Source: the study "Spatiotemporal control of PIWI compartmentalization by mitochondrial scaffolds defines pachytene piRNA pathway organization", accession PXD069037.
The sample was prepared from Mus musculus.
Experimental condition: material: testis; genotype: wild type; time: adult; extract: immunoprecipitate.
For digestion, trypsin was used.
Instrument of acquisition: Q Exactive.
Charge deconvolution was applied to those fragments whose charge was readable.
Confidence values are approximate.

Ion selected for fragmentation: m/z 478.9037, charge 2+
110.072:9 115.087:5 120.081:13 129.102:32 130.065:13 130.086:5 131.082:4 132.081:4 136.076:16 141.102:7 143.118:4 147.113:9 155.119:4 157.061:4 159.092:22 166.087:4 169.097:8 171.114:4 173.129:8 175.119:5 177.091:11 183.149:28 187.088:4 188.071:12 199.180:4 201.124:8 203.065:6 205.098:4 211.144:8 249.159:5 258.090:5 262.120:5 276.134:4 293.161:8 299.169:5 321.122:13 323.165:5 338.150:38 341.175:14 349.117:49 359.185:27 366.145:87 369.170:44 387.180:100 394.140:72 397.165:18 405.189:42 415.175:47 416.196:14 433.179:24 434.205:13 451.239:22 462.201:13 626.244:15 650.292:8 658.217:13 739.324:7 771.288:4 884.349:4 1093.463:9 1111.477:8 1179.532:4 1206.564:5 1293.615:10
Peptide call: no reliable match